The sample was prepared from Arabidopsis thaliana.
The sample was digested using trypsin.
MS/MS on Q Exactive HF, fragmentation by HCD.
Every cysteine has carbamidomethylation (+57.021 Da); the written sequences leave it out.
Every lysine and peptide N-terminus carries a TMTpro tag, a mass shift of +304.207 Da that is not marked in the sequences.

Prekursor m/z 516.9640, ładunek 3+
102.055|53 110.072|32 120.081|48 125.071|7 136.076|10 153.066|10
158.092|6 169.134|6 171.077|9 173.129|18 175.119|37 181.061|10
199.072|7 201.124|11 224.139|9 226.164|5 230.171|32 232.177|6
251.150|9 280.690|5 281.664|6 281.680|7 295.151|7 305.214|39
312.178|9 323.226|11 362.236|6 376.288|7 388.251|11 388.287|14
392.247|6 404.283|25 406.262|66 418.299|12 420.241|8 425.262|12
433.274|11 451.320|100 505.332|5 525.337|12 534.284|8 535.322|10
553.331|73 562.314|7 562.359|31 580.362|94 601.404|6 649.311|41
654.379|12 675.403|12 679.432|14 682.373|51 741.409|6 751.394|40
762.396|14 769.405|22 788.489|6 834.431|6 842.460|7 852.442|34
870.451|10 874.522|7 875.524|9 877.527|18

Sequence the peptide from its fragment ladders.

With m/z 516.9640 and charge 3+, the precursor has a neutral mass of 1547.870 Da.

y ladder, read from the C-terminal end, beginning with water plus a proton (19.018):
y1 451.320: +432.302 = K(+304.21)
y2 580.362: +129.042 = E
y3 679.432: +99.070 = V
From the end of the y ladder to the whole peptide (MH+): 869.45 = residues left unassigned

b series, reading in from the N-terminus, initial value a proton (1.007):
b1 406.262: +405.255 = T with the terminal +304.21
b2 553.331: +147.069 = F
b3 682.373: +129.042 = E
b4 769.405: +87.032 = S
b5 870.451: +101.046 = T
What is left from the last b ion to MH+ less water: 660.42 = residues left unassigned

The sequence assigned to this spectrum is TFESTVEK, and its computed mass is 1547.869 Da.

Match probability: 99%
Interpreted peaks: y1 at 451.320, y2 at 580.362, b2 at 553.331, b1 at 406.262, imm. E at 102.055, b3 at 682.373, imm. F at 120.081, b4-H2O at 751.394, whole tag at 305.214, b5-H2O at 852.442, b4 at 769.405, int(TV-CO) at 173.129, y3 at 679.432, a3 at 654.379, a2 at 525.337, int(TV) at 201.124, b2-H2O at 535.322, b5 at 870.451, a5 at 842.460, y2-H2O(2+) at 281.680, a4 at 741.409, y1(2+) at 226.164